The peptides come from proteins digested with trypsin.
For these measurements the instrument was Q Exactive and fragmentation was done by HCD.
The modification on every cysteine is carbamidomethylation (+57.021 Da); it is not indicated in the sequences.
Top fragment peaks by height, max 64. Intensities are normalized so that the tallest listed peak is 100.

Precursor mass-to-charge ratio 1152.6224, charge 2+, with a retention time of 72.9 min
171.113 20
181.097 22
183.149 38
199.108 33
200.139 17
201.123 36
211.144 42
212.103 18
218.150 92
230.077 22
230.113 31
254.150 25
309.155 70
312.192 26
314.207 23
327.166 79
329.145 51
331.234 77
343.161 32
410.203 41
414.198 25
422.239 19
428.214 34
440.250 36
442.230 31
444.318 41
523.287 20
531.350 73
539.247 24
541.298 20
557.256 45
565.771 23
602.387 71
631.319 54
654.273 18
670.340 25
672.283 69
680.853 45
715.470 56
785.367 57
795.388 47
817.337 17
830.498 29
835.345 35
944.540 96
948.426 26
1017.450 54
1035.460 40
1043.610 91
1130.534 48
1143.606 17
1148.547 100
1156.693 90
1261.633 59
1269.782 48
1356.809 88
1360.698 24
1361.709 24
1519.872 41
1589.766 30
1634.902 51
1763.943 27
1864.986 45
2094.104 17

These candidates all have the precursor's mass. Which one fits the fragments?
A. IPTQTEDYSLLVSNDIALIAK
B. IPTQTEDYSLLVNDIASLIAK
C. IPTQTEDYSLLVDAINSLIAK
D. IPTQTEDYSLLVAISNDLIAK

B, which is IPTQTEDYSLLVNDIASLIAK. Matched b and y ions: 24 for A, 29 for B, 25 for C and 24 for D.

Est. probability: 95%
Fragment annotation: 171.113 int PT-CO, 181.097 int PT-H2O, 183.149 a2, 199.108 int PT, 200.139 y2-H2O, 201.123 y2-NH3, 211.144 b2, 212.103 int TQ-H2O, 218.150 y2, 230.077 int ND, 230.113 int TQ, 309.155 int PTQ-H2O, 312.192 b3, 314.207 y3-NH3, 327.166 int PTQ, 329.145 int VND, 331.234 y3, 343.161 int NDI, 414.198 int NDIA, 422.239 b4-H2O, 428.214 int PTQT, 440.250 b4, 442.230 int LVND, 444.318 y4, 523.287 b5-H2O, 531.350 y5, 541.298 b5, 557.256 int PTQTE, 602.387 y6, 670.340 b6, 672.283 int PTQTED, 715.470 y7, 785.367 b7, 830.498 y8, 944.540 y9, 948.426 b8, 1017.450 b9-H2O, 1035.460 b9, 1043.610 y10, 1130.534 b10-H2O, 1143.606 parent-H2O++, 1148.547 b10, 1156.693 y11, 1261.633 b11, 1269.782 y12, 1356.809 y13, 1360.698 b12, 1361.709 b12 13C, 1519.872 y14, 1589.766 b14, 1634.902 y15, 1763.943 y16, 1864.986 y17, 2094.104 y19